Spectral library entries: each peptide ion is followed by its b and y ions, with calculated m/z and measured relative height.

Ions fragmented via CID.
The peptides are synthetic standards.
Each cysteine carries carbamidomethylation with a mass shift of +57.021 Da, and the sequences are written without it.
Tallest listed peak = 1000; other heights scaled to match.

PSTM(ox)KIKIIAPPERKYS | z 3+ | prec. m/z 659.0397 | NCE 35
876.457, Intensität 1000 (y7);
438.732, Intensität 832 (y7(2+));
647.384, Intensität 596 (b12(2+));
550.331, Intensität 583 (b10(2+));
947.495, Intensität 372 (y8);
779.405, Intensität 298 (y6);
514.812, Intensität 297 (b9(2+));
1099.654, Intensität 262 (b10);
587.335, Intensität 211 (y10(2+));
458.270, Intensität 172 (b8(2+));
474.251, Intensität 163 (y8(2+));
553.309, Intensität 149 (y4);
915.533, Intensität 113 (b8);
598.857, Intensität 106 (b11(2+));
854.003, Intensität 93 (b15(2+));
802.449, Intensität 93 (b7);
530.793, Intensität 85 (y9(2+));
939.529, Intensität 82 (y16(2+));
1060.579, Intensität 80 (y9);
896.013, Intensität 80 (y15(2+));
845.490, Intensität 70 (y14(2+));
789.955, Intensität 62 (b14(2+));
390.206, Intensität 57 (y6(2+));
561.270, Intensität 54 (b5);
1028.617, Intensität 54 (b9);
401.728, Intensität 48 (b7(2+));
674.354, Intensität 48 (b6);
651.382, Intensität 43 (y11(2+));
397.208, Intensität 38 (y3);
711.905, Intensität 35 (b13(2+));
682.352, Intensität 28 (y5);
433.175, Intensität 25 (b4);
269.113, Intensität 24 (y2);
277.158, Intensität 19 (y4(2+));
286.140, Intensität 18 (b3);
1173.663, Intensität 13 (y10);
1301.758, Intensität 6 (y11);
281.139, Intensität 5 (b5(2+));
185.092, Intensität 3 (b2)

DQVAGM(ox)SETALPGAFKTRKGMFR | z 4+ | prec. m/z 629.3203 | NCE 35
757.729, Intensität 1000 (y21(3+));
698.388, Intensität 221 (y12(2+));
244.093, Intensität 146 (b2);
343.161, Intensität 104 (b3);
618.255, Intensität 70 (b6);
603.998, Intensität 68 (y16(3+));
840.972, Intensität 64 (y15(2+));
433.577, Intensität 60 (y11(3+));
465.927, Intensität 56 (y12(3+));
682.020, Intensität 44 (y18(3+));
414.198, Intensität 44 (b4);
414.569, Intensität 44 (y10(3+));
560.984, Intensität 39 (y15(3+));
754.930, Intensität 38 (y13(2+));
585.832, Intensität 35 (y9(2+));
790.448, Intensität 33 (y14(2+));
471.220, Intensität 28 (b5);
780.721, Intensität 27 (b22(3+));
731.698, Intensität 25 (b21(3+));
669.011, Intensität 25 (b19(3+));
949.009, Intensität 24 (y17(2+));
503.622, Intensität 22 (y13(3+));
227.118, Intensität 21 (y3(2+));
649.861, Intensität 18 (y11(2+));
527.301, Intensität 17 (y14(3+));
1006.415, Intensität 16 (b10);
512.298, Intensität 16 (y8(2+));
800.416, Intensität 15 (y22(3+));
510.249, Intensität 12 (y4);
794.445, Intensität 11 (y6);
895.493, Intensität 11 (y7);
638.344, Intensität 11 (y5);
453.228, Intensität 9 (y3);
705.287, Intensität 8 (b7);
810.390, Intensität 7 (b16(2+));
1022.527, Intensität 7 (y18(2+));
1023.588, Intensität 7 (y8);
834.330, Intensität 6 (b8);
633.009, Intensität 6 (y17(3+));
448.250, Intensität 6 (y7(2+));
1119.499, Intensität 6 (b11);
390.890, Intensität 6 (y9(3+));
213.453, Intensität 5 (y5(3+));
905.493, Intensität 4 (y16(2+));
935.378, Intensität 4 (b9);
1086.556, Intensität 4 (y20(2+));
322.187, Intensität 2 (y2);
1216.551, Intensität 2 (b12);
299.169, Intensität 2 (y7(3+));
1031.523, Intensität 1 (b20(2+));
265.487, Intensität 1 (y6(3+));
1241.694, Intensität 1 (y10);
1170.577, Intensität 1 (b22(2+));
1170.656, Intensität 1 (y9)

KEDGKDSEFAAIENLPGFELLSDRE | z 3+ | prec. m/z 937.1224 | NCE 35
1162.574, Intensität 1000 (y10);
824.397, Intensität 324 (b15(2+));
816.417, Intensität 108 (y14(2+));
732.389, Intensität 107 (y6);
581.791, Intensität 98 (y10(2+));
767.855, Intensität 94 (b14(2+));
1276.611, Intensität 88 (y23(2+));
1065.521, Intensität 87 (y9);
861.431, Intensität 82 (y7);
1275.658, Intensität 79 (y11);
1389.701, Intensität 77 (y12);
1178.532, Intensität 70 (b11);
1647.786, Intensität 67 (b15);
1518.743, Intensität 62 (y13);
759.875, Intensität 57 (y13(2+));
760.347, Intensität 57 (b7);
1107.495, Intensität 54 (b10);
1291.616, Intensität 51 (b12);
1008.500, Intensität 47 (y8);
889.390, Intensität 42 (b8);
1036.458, Intensität 38 (b9);
974.968, Intensität 32 (b18(2+));
638.333, Intensität 30 (y11(2+));
872.923, Intensität 26 (b16(2+));
673.315, Intensität 25 (b6);
1631.828, Intensität 23 (y14);
1420.659, Intensität 20 (b13);
695.354, Intensität 20 (y12(2+));
901.434, Intensität 18 (b17(2+));
1219.098, Intensität 17 (y22(2+));
431.219, Intensität 13 (y7(2+));
1534.702, Intensität 13 (b14);
1196.089, Intensität 11 (b22(2+));
1126.540, Intensität 10 (y20(2+));
851.936, Intensität 9 (y15(2+));
1341.132, Intensität 8 (y24(2+));
1331.653, Intensität 8 (b24(2+));
554.251, Intensität 8 (b10(2+));
1190.587, Intensität 7 (y21(2+));
1025.510, Intensität 6 (y18(2+));
960.989, Intensität 5 (y17(2+));
1702.865, Intensität 4 (y15);
887.455, Intensität 4 (y16(2+));
430.193, Intensität 4 (b4);
518.733, Intensität 4 (b9(2+));
533.264, Intensität 4 (y9(2+));
504.753, Intensität 4 (y8(2+));
366.698, Intensität 2 (y6(2+));
380.677, Intensität 1 (b7(2+));
1773.902, Intensität 1 (y16);
279.648, Intensität 1 (b5(2+));
1948.929, Intensität 1 (b18);
1744.839, Intensität 1 (b16);
1920.970, Intensität 1 (y17);
1801.860, Intensität 1 (b17)

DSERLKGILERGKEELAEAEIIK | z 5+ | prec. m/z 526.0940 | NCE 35
618.674, Intensität 1000 (b16(3+));
702.403, Intensität 887 (y6);
573.361, Intensität 802 (y5);
642.353, Intensität 647 (b17(3+));
633.358, Intensität 533 (y17(3+));
773.440, Intensität 456 (y7);
685.367, Intensität 442 (b18(3+));
789.755, Intensität 432 (b21(3+));
502.324, Intensität 262 (y4);
752.061, Intensität 229 (b20(3+));
373.281, Intensität 205 (y3);
709.046, Intensität 170 (b19(3+));
508.287, Intensität 162 (y9(2+));
495.947, Intensität 154 (y13(3+));
494.951, Intensität 152 (b13(3+));
601.294, Intensität 139 (b5);
260.197, Intensität 124 (y2);
676.056, Intensität 115 (y18(3+));
614.351, Intensität 115 (y16(3+));
488.210, Intensität 113 (b4);
537.965, Intensität 106 (b14(3+));
729.389, Intensität 96 (b6);
387.224, Intensität 92 (y7(2+));
576.656, Intensität 90 (y15(3+));
665.367, Intensität 74 (y12(2+));
424.906, Intensität 71 (y11(3+));
649.365, Intensität 70 (b11(2+));
572.808, Intensität 60 (y10(2+));
713.751, Intensität 55 (y19(3+));
433.246, Intensität 54 (b11(3+));
287.184, Intensität 45 (y5(2+));
806.444, Intensität 43 (b14(2+));
450.251, Intensität 42 (b8(2+));
886.524, Intensität 40 (y8);
381.212, Intensität 40 (b10(3+));
743.417, Intensität 37 (y13(2+));
927.508, Intensität 36 (b16(2+));
538.961, Intensität 34 (y14(3+));
870.966, Intensität 31 (b15(2+));
677.875, Intensität 31 (b12(2+));
203.066, Intensität 28 (b2);
365.198, Intensität 26 (b6(2+));
963.026, Intensität 24 (b17(2+));
1027.547, Intensität 24 (b18(2+));
1127.587, Intensität 20 (b20(2+));
393.709, Intensität 18 (b7(2+));
452.253, Intensität 15 (b12(3+));
786.410, Intensität 13 (b7);
338.198, Intensität 13 (b9(3+));
899.495, Intensität 11 (b8);
351.705, Intensität 11 (y6(2+));
864.481, Intensität 10 (y15(2+));
332.109, Intensität 10 (b3);
807.938, Intensität 10 (y14(2+));
187.144, Intensität 8 (y3(2+));
301.151, Intensität 7 (b5(2+));
1012.579, Intensität 7 (b9);
827.450, Intensität 6 (b22(3+));
300.503, Intensität 6 (b8(3+));
949.533, Intensität 5 (y17(2+));
251.665, Intensität 5 (y4(2+));
1013.581, Intensität 5 (y18(2+));
921.023, Intensität 4 (y16(2+));
1015.567, Intensität 4 (y9);
1141.621, Intensität 2 (b10);
1144.610, Intensität 1 (y10);
1070.123, Intensität 1 (y19(2+));
147.113, Intensität 1 (y1);
1240.671, Intensität 1 (b22(2+))

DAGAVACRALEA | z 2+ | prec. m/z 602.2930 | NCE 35
557.769, Intensität 1000 (b11(2+));
985.488, Intensität 369 (b10);
790.388, Intensität 174 (y7);
493.248, Intensität 128 (b10(2+));
414.198, Intensität 101 (b5);
889.456, Intensität 90 (y8);
872.404, Intensität 88 (b9);
315.130, Intensität 69 (b4);
719.350, Intensität 56 (y6);
1017.515, Intensität 55 (y10);
485.235, Intensität 45 (b6);
219.098, Intensität 44 (y2);
559.320, Intensität 35 (y5);
801.367, Intensität 30 (b8);
436.706, Intensität 26 (b9(2+));
509.261, Intensität 26 (y10(2+));
244.093, Intensität 24 (b3);
332.182, Intensität 21 (y3);
645.266, Intensität 20 (b7);
187.071, Intensität 19 (b2);
403.219, Intensität 10 (y4);
445.232, Intensität 7 (y8(2+));
960.493, Intensität 7 (y9);
480.750, Intensität 6 (y9(2+));
401.187, Intensität 3 (b8(2+));
1114.531, Intensität 1 (b11);
360.179, Intensität 1 (y6(2+))

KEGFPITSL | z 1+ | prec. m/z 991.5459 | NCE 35
530.318, Intensität 1000 (y5);
672.372, Intensität 588 (b6);
773.419, Intensität 576 (b7);
860.451, Intensität 507 (b8);
462.235, Intensität 186 (b4);
677.387, Intensität 135 (y6);
863.451, Intensität 120 (y8);
734.408, Intensität 82 (y7);
320.182, Intensität 50 (y3);
559.287, Intensität 29 (b5);
315.166, Intensität 9 (b3);
433.266, Intensität 4 (y4)

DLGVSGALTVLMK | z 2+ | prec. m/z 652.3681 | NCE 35
919.528, Intensität 1000 (y9);
832.496, Intensität 267 (y8);
385.208, Intensität 238 (b4);
286.140, Intensität 191 (b3);
1075.618, Intensität 180 (y11);
538.313, Intensität 161 (y11(2+));
391.237, Intensität 146 (y3);
591.353, Intensität 146 (y5);
600.299, Intensität 134 (b7);
472.240, Intensität 133 (b5);
704.438, Intensität 123 (y6);
1026.583, Intensität 122 (b11);
713.383, Intensität 103 (b8);
229.118, Intensität 102 (b2);
529.262, Intensität 102 (b6);
594.855, Intensität 96 (y12(2+));
814.430, Intensität 86 (b9);
913.499, Intensität 83 (b10);
278.153, Intensität 82 (y2);
490.306, Intensität 82 (y4);
1157.623, Intensität 81 (b12);
775.475, Intensität 73 (y7);
1018.597, Intensität 52 (y10);
460.268, Intensität 28 (y9(2+));
388.241, Intensität 13 (y7(2+));
1188.702, Intensität 1 (y12)

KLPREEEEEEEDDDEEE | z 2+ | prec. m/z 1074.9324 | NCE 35
1001.406, Intensität 1000 (b16(2+));
872.363, Intensität 866 (b14(2+));
954.343, Intensität 730 (y15(2+));
936.885, Intensität 571 (b15(2+));
1011.511, Intensität 517 (b8);
1269.596, Intensität 440 (b10);
1398.638, Intensität 407 (b11);
814.850, Intensität 380 (b13(2+));
1140.553, Intensität 374 (b9);
1513.665, Intensität 343 (b12);
1010.885, Intensität 337 (y16(2+));
882.468, Intensität 269 (b7);
880.269, Intensität 212 (y7);
1907.678, Intensität 187 (y15);
753.425, Intensität 181 (b6);
1628.692, Intensität 177 (b13);
757.336, Intensität 163 (b12(2+));
1743.719, Intensität 141 (b14);
1009.312, Intensität 106 (y8);
636.200, Intensität 68 (y5);
1267.397, Intensität 62 (y10);
624.383, Intensität 58 (b5);
699.823, Intensität 52 (b11(2+));
1138.354, Intensität 52 (y9);
495.340, Intensität 48 (b4);
1872.762, Intensität 41 (b15);
521.173, Intensität 40 (y4);
1396.439, Intensität 37 (y11);
635.302, Intensität 29 (b10(2+));
1654.525, Intensität 26 (y13);
506.259, Intensität 22 (b8(2+));
1525.482, Intensität 19 (y12);
1810.626, Intensität 8 (y14);
406.146, Intensität 6 (y3)

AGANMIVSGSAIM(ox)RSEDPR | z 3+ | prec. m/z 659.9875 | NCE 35
853.895, Intensität 1000 (b17(2+));
272.172, Intensität 487 (y2);
710.846, Intensität 422 (y13(2+));
767.388, Intensität 356 (y14(2+));
617.796, Intensität 140 (y11(2+));
832.908, Intensität 107 (y15(2+));
558.270, Intensität 80 (b6);
545.769, Intensität 77 (y9(2+));
445.186, Intensität 66 (b5);
801.392, Intensität 56 (b9);
510.251, Intensität 53 (y8(2+));
603.273, Intensität 46 (y5);
888.424, Intensität 42 (b10);
589.285, Intensität 35 (y10(2+));
744.371, Intensität 34 (b8);
902.422, Intensität 28 (b18(2+));
953.959, Intensität 26 (y18(2+));
314.146, Intensität 24 (b4);
516.241, Intensität 22 (y4);
925.448, Intensität 21 (y17(2+));
796.382, Intensität 18 (b16(2+));
759.374, Intensität 18 (y6);
387.199, Intensität 16 (y3);
959.461, Intensität 14 (b11);
1072.546, Intensität 14 (b12);
906.410, Intensität 14 (y7);
380.191, Intensität 10 (y6(2+));
688.345, Intensität 8 (b14(2+));
1090.531, Intensität 7 (y9);
302.140, Intensität 7 (y5(2+));
1219.581, Intensität 7 (b13);
1019.494, Intensität 4 (y8);
200.103, Intensität 2 (b3);
1177.563, Intensität 1 (y10);
194.103, Intensität 1 (y3(2+))

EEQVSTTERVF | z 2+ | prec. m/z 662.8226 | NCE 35
839.426, Intensität 1000 (y7);
580.283, Intensität 943 (b10(2+));
530.749, Intensität 601 (b9(2+));
752.394, Intensität 315 (y6);
651.346, Intensität 300 (y5);
938.494, Intensität 244 (y8);
1060.491, Intensität 215 (b9);
550.298, Intensität 202 (y4);
421.256, Intensität 198 (y3);
486.219, Intensität 188 (b4);
674.299, Intensität 172 (b6);
387.151, Intensität 147 (b3);
533.780, Intensität 130 (y9(2+));
265.155, Intensität 112 (y2);
1066.553, Intensität 88 (y9);
573.251, Intensität 79 (b5);
1159.559, Intensität 56 (b10);
904.389, Intensität 46 (b8);
775.347, Intensität 37 (b7);
259.092, Intensität 32 (b2);
598.301, Intensität 10 (y10(2+));
469.751, Intensität 9 (y8(2+));
326.177, Intensität 4 (y5(2+));
1195.595, Intensität 1 (y10)

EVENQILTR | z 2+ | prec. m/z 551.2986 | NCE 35
389.251, Intensität 1000 (y3);
276.167, Intensität 665 (y2);
502.335, Intensität 477 (y4);
873.479, Intensität 235 (y7);
744.436, Intensität 196 (y6);
630.393, Intensität 155 (y5);
437.243, Intensität 141 (y7(2+));
175.119, Intensität 97 (y1);
372.722, Intensität 68 (y6(2+));
826.430, Intensität 66 (b7);
713.346, Intensität 65 (b6);
229.118, Intensität 50 (b2);
600.262, Intensität 45 (b5);
927.478, Intensität 23 (b8);
358.161, Intensität 22 (b3);
472.204, Intensität 17 (b4);
486.777, Intensität 10 (y8(2+));
315.700, Intensität 5 (y5(2+));
972.547, Intensität 1 (y8)

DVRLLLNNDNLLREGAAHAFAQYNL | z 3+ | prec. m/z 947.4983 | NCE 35
903.995, Intensität 1000 (b16(2+));
1008.043, Intensität 338 (b18(2+));
1117.095, Intensität 333 (b20(2+));
1043.561, Intensität 312 (b19(2+));
1152.614, Intensität 285 (b21(2+));
894.463, Intensität 186 (y16(2+));
1216.643, Intensität 184 (b22(2+));
1053.569, Intensität 139 (b9);
1008.998, Intensität 104 (y18(2+));
939.513, Intensität 72 (b17(2+));
1034.505, Intensität 57 (y9);
775.444, Intensität 54 (b13(2+));
1298.175, Intensität 51 (b23(2+));
868.476, Intensität 51 (b15(2+));
826.409, Intensität 49 (y7);
963.468, Intensität 46 (y8);
839.965, Intensität 35 (b14(2+));
938.542, Intensität 29 (b8);
755.372, Intensität 29 (y6);
537.267, Intensität 23 (y4);
608.304, Intensität 22 (y5);
1162.564, Intensität 22 (y11);
409.208, Intensität 21 (y3);
1235.646, Intensität 16 (y22(2+));
1179.104, Intensität 16 (y21(2+));
951.977, Intensität 14 (y17(2+));
640.852, Intensität 14 (b11(2+));
710.456, Intensität 13 (b6);
724.357, Intensität 13 (y13(2+));
1066.019, Intensität 12 (y19(2+));
1167.612, Intensität 11 (b10);
1105.542, Intensität 11 (y10);
1291.607, Intensität 11 (y12);
1122.561, Intensität 9 (y20(2+));
1280.696, Intensität 9 (b11);
597.372, Intensität 9 (b5);
824.499, Intensität 9 (b7);
780.900, Intensität 8 (y14(2+));
1447.708, Intensität 8 (y13);
837.442, Intensität 8 (y15(2+));
1393.780, Intensität 7 (b12);
371.204, Intensität 7 (b3);
482.238, Intensität 6 (y8(2+));
484.288, Intensität 5 (b4);
517.756, Intensität 5 (y9(2+));
527.288, Intensität 3 (b9(2+));
553.275, Intensität 3 (y10(2+));
1560.792, Intensität 3 (y14);
646.307, Intensität 2 (y12(2+));
1549.881, Intensität 2 (b13);
584.309, Intensität 1 (b10(2+));
1363.230, Intensität 1 (y24(2+));
1673.876, Intensität 1 (y15);
299.190, Intensität 1 (b5(2+));
1313.696, Intensität 1 (y23(2+));
1878.019, Intensität 1 (b17);
1787.919, Intensität 1 (y16);
1902.946, Intensität 1 (y17);
1678.923, Intensität 1 (b14)

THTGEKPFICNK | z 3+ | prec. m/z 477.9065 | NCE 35
597.303, Intensität 1000 (y10(2+));
586.282, Intensität 428 (b10(2+));
389.699, Intensität 351 (y6(2+));
239.114, Intensität 328 (b2);
546.779, Intensität 164 (y9(2+));
778.392, Intensität 122 (y6);
643.303, Intensität 70 (b11(2+));
526.226, Intensität 67 (b5);
453.747, Intensität 60 (y7(2+));
654.321, Intensität 58 (b6);
340.162, Intensität 56 (b3);
681.339, Intensität 50 (y5);
534.270, Intensität 47 (y4);
421.186, Intensität 44 (y3);
449.725, Intensität 37 (b8(2+));
261.156, Intensität 26 (y2);
376.190, Intensität 17 (b7(2+));
518.268, Intensität 15 (y8(2+));
397.183, Intensität 15 (b4);
211.097, Intensität 14 (y3(2+));
147.113, Intensität 13 (y1);
341.173, Intensität 7 (y5(2+));
906.487, Intensität 6 (y7);
199.095, Intensität 5 (b4(2+));
506.267, Intensität 3 (b9(2+));
267.639, Intensität 3 (y4(2+));
751.373, Intensität 2 (b7);
898.442, Intensität 2 (b8);
1035.529, Intensität 1 (y8)

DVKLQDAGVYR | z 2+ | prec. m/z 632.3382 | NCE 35
574.825, Intensität 1000 (y10(2+));
525.291, Intensität 377 (y9(2+));
921.479, Intensität 257 (y8);
565.309, Intensität 251 (y5);
808.395, Intensität 250 (y7);
456.282, Intensität 133 (b4);
680.336, Intensität 117 (y6);
699.367, Intensität 115 (b6);
494.272, Intensität 107 (y4);
461.243, Intensität 71 (y8(2+));
338.182, Intensität 55 (y2);
584.340, Intensität 50 (b5);
926.494, Intensität 34 (b9);
545.282, Intensität 32 (b10(2+));
1089.557, Intensität 30 (b10);
770.404, Intensität 28 (b7);
343.198, Intensität 25 (b3);
1049.574, Intensität 17 (y9);
437.251, Intensität 12 (y3);
827.426, Intensität 6 (b8);
215.103, Intensität 5 (b2);
414.217, Intensität 2 (b8(2+));
283.158, Intensität 2 (y5(2+));
350.187, Intensität 1 (b6(2+))